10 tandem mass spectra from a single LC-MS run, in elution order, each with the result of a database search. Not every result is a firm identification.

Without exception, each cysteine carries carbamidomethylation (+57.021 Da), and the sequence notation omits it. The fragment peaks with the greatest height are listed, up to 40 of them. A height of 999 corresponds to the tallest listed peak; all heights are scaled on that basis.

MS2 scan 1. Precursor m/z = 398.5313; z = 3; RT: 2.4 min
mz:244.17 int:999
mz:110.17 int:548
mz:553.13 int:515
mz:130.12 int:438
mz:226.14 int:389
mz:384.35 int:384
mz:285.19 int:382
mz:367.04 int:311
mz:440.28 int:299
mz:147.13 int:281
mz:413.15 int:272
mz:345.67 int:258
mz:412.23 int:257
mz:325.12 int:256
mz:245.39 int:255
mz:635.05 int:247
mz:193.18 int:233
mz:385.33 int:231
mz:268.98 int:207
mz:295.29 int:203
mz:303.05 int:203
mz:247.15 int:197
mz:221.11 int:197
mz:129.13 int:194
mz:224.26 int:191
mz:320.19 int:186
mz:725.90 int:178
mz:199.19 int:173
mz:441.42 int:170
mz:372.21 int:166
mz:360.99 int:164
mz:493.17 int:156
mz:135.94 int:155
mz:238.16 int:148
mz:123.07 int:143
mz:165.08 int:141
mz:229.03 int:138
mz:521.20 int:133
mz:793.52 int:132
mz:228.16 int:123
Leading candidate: unidentified

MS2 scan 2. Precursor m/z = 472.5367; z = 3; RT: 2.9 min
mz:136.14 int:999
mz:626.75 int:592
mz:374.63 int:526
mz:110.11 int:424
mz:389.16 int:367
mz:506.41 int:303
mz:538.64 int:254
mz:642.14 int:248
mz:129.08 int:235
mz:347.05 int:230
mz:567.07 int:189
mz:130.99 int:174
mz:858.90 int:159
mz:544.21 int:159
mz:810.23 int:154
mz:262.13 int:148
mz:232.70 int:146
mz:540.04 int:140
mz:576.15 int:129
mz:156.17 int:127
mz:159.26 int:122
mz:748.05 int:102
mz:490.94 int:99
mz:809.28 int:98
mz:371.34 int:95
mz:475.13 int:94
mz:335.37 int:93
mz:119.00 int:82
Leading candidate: no reliable match

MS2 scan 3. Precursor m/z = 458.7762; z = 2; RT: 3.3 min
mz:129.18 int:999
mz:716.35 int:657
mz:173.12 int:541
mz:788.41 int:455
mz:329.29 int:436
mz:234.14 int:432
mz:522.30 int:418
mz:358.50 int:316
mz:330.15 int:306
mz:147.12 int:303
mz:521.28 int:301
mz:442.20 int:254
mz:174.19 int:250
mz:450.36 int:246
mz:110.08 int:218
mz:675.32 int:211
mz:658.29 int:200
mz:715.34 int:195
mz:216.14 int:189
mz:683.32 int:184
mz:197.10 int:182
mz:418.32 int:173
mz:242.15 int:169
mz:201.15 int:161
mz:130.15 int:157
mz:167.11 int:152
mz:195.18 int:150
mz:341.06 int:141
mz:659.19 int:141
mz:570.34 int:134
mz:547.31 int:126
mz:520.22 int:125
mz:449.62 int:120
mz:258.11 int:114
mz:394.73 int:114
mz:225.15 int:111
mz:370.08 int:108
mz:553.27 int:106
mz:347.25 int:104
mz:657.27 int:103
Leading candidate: KLQEALSK (almost certain)
Share of listed intensity explained: 33%
Peak labels: 147.12 = y1 | 216.14 = y2-H2O | 225.15 = b2-NH3 | 234.14 = y2 | 242.15 = b2 | 347.25 = y3 | 370.08 = b3 | 394.73 = y7++ | 418.32 = y4 | 449.62 = parent-H2O++ | 547.31 = y5 | 553.27 = b5-NH3 | 570.34 = b5 | 658.29 = y6-NH3 | 675.32 = y6 | 683.32 = b6 | 788.41 = y7

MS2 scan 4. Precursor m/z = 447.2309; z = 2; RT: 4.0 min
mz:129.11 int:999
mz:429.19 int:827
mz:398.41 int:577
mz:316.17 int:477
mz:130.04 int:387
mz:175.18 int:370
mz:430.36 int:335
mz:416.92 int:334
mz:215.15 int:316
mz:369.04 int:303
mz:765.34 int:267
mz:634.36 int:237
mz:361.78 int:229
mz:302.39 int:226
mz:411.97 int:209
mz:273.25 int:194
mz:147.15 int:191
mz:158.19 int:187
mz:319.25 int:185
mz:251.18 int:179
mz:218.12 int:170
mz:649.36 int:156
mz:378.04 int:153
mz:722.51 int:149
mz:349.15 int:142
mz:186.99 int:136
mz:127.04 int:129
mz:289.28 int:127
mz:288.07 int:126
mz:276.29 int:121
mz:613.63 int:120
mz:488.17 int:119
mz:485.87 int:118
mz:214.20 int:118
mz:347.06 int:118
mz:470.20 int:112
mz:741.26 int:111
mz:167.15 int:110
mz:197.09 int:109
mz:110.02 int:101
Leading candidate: none found

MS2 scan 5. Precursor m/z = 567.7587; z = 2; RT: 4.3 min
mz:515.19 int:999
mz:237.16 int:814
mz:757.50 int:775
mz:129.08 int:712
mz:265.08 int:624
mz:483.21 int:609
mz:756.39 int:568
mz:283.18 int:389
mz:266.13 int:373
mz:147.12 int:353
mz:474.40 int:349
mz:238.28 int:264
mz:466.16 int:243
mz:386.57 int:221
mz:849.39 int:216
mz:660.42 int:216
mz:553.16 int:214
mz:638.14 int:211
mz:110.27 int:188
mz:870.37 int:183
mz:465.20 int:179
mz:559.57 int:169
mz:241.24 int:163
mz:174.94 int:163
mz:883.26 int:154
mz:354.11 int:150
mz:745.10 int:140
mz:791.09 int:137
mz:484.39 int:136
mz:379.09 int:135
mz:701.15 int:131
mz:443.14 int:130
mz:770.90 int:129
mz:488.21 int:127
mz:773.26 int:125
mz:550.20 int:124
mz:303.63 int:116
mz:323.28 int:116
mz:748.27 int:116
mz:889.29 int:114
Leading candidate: not identified

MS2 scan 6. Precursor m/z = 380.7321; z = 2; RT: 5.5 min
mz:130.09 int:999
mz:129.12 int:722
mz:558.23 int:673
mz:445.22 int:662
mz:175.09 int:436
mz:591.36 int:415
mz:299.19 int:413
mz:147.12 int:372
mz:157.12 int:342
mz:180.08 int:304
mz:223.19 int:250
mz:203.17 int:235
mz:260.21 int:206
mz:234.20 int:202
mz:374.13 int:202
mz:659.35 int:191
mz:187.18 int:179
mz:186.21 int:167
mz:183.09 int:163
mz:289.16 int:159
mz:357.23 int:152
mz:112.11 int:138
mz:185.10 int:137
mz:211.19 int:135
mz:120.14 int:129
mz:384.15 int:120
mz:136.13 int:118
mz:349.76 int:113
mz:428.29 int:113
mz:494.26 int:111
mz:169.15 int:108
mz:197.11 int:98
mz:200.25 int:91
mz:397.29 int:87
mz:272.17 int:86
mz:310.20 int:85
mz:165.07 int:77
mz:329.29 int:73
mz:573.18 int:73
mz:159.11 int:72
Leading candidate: TTIANLK (almost certain)
Share of listed intensity explained: 46%
Peak labels: 129.12 = y1-H2O | 147.12 = y1 | 175.09 = a2 | 185.10 = b2-H2O | 203.17 = b2 | 223.19 = y4++ | 260.21 = y2 | 357.23 = y3-NH3 | 374.13 = y3 | 428.29 = y4-NH3 | 445.22 = y4 | 558.23 = y5 | 659.35 = y6

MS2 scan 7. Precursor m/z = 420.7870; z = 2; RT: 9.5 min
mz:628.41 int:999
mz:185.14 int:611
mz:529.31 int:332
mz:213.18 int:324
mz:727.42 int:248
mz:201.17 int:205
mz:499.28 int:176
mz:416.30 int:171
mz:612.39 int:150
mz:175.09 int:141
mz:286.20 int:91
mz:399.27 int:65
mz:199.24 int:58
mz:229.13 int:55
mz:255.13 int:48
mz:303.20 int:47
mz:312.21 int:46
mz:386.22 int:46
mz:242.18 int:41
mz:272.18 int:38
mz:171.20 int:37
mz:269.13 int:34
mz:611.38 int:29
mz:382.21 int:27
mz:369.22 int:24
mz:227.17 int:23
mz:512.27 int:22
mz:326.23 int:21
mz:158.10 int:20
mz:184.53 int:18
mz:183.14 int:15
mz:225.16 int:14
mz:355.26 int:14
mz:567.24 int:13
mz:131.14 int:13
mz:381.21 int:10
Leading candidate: IVVLLQR (highly likely)
Share of listed intensity explained: 74%
Peak labels: 175.09 = y1 | 185.14 = a2 | 213.18 = b2 | 286.20 = y2-NH3 | 303.20 = y2 | 312.21 = b3 | 399.27 = y3-NH3 | 416.30 = y3 | 512.27 = y4-NH3 | 529.31 = y4 | 611.38 = y5-NH3 | 628.41 = y5 | 727.42 = y6

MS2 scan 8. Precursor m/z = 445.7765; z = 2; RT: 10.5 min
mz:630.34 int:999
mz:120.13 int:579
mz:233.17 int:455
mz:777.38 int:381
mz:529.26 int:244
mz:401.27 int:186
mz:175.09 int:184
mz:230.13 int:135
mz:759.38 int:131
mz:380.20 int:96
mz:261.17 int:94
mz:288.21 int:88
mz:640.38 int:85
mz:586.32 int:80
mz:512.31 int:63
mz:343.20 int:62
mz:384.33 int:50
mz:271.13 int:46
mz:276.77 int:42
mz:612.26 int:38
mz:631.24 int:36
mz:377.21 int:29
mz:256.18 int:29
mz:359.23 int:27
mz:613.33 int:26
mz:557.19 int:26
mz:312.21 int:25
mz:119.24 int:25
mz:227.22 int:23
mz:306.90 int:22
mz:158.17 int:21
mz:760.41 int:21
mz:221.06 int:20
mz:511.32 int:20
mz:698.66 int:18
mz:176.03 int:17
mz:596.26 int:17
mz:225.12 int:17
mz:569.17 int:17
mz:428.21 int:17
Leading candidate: LFTQILR (almost certain)
Share of listed intensity explained: 84%
Peak labels: 120.13 = immonium F | 158.17 = y1-NH3 | 175.09 = y1 | 233.17 = a2 | 261.17 = b2 | 271.13 = y2-NH3 | 288.21 = y2 | 380.20 = y6-H2O++ | 384.33 = y3-NH3 | 401.27 = y3 | 512.31 = y4-NH3 | 529.26 = y4 | 586.32 = b5-NH3 | 612.26 = y5-H2O | 630.34 = y5 | 631.24 = y5 M+1 | 759.38 = y6-H2O | 777.38 = y6

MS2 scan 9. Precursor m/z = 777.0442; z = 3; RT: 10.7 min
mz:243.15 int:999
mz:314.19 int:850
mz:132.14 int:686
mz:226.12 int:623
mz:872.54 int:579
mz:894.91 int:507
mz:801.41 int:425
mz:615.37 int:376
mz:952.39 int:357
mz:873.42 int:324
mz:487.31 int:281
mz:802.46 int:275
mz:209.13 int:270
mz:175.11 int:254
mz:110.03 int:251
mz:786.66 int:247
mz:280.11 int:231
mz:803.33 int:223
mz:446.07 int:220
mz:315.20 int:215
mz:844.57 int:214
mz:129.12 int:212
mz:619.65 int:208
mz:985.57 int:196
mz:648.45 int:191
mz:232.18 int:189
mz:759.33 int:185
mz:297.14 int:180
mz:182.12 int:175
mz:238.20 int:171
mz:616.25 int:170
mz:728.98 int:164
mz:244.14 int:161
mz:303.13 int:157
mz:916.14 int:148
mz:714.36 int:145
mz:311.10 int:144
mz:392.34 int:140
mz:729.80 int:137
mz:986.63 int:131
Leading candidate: unknown

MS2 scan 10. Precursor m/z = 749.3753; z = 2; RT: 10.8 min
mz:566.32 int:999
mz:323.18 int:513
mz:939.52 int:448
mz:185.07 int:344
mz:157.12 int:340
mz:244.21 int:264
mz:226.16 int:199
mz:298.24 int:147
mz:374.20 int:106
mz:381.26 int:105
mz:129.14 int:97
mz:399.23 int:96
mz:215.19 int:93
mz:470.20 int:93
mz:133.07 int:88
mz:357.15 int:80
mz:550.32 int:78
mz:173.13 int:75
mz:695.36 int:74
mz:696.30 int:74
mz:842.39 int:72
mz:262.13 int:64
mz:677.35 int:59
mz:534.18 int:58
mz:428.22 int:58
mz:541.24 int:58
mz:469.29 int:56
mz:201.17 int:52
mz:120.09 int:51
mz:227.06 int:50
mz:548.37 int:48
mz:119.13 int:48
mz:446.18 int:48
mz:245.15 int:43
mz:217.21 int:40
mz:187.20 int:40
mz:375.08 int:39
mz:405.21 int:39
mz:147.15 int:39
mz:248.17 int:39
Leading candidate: unidentified

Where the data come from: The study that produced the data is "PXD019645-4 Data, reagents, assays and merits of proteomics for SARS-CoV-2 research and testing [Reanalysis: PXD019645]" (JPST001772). enzyme=trypsin. Run on Orbitrap Fusion Lumos. Fragment masses are of low resolution, good to about 0.5 m/z.